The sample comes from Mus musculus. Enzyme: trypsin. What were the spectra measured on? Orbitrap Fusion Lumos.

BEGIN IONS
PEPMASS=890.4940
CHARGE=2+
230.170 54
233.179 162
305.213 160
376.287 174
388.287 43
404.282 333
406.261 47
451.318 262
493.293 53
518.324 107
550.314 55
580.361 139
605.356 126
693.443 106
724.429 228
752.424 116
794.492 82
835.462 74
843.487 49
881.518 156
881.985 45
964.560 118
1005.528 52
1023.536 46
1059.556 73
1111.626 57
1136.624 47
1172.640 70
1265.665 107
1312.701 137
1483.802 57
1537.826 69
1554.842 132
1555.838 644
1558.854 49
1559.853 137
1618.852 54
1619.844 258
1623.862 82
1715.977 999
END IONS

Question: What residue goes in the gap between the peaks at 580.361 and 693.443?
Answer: With a residue mass of 113.084, leucine or isoleucine (L/I) matches the gap of 113.082.

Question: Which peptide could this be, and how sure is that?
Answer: (tmtpro)-VNSFM(ox)STLEK(tmtpro), probability 99%

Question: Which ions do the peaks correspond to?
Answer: 305.213 = intact tag, 376.287 = a1+, 404.282 = b1+, 451.318 = y1+, 518.324 = b2+, 580.361 = y2+, 605.356 = b3+, 693.443 = y3+, 724.429 = a4+, 752.424 = b4+, 794.492 = y4+, 835.462 = b5-CH4SO+, 881.518 = y5+, 881.985 = precursor-NH3++, 964.560 = y6-CH4SO+, 1023.536 = b7-CH4SO+, 1111.626 = y7-CH4SO+, 1136.624 = b8-CH4SO+, 1265.665 = b9-CH4SO+, 1312.701 = y9-CH4SO+